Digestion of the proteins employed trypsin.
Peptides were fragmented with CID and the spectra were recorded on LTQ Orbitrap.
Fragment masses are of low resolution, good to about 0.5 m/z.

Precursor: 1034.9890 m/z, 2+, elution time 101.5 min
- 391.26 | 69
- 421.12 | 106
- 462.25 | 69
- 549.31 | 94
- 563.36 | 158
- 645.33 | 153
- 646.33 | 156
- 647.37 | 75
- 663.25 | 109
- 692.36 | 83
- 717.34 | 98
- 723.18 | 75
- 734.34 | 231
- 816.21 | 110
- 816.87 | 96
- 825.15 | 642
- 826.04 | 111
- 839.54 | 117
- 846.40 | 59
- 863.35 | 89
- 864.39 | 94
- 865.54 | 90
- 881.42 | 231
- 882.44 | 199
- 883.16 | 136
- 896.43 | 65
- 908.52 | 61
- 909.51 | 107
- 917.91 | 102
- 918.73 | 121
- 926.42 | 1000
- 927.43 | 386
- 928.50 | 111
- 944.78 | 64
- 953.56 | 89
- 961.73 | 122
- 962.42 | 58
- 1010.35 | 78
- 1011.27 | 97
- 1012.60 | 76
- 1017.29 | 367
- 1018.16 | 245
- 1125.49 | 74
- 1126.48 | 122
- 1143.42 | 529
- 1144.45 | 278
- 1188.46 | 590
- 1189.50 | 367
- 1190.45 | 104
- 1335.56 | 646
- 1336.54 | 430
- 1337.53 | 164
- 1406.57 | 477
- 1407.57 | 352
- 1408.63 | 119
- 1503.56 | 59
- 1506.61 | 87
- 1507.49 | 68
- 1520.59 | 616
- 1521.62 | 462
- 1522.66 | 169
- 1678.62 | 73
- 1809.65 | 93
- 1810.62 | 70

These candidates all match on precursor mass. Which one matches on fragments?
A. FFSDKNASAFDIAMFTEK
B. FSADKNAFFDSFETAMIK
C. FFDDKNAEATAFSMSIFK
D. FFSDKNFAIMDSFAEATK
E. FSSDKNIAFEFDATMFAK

Answer: B (FSADKNAFFDSFETAMIK). Matched b and y ions stand at 4 for A, 23 for B, 2 for C, 2 for D and 6 for E.

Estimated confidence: very strong
Explained peaks: [(391.26, "y3"), (462.25, "y4"), (563.36, "y5"), (692.36, "y6"), (926.42, "y8"), (1188.46, "y10"), (1335.56, "y11"), (1406.57, "y12"), (1520.59, "y13"), (825.15, "y14++"), (917.91, "y16++"), (421.12, "b4"), (549.31, "b5"), (663.25, "b6"), (734.34, "b7"), (881.42, "b8"), (1143.42, "b10"), (1506.61, "b13"), (1678.62, "b15"), (1809.65, "b16"), (962.42, "b17++"), (908.52, "y8-H2O"), (1503.56, "y13-NH3"), (645.33, "b6-H2O"), (646.33, "b6-NH3"), (717.34, "b7-NH3"), (863.35, "b8-H2O"), (864.39, "b8-NH3"), (1010.35, "b9-H2O"), (1125.49, "b10-H2O"), (1126.48, "b10-NH3"), (896.43, "b16-H2O++"), (647.37, "b6-NH3 iso1"), (927.43, "y8 iso1"), (1144.45, "b10 iso1"), (1189.50, "y10 iso1"), (1336.54, "y11 iso1"), (1407.57, "y12 iso1"), (1507.49, "b13 iso1"), (1521.62, "y13 iso1"), (1810.62, "b16 iso1")]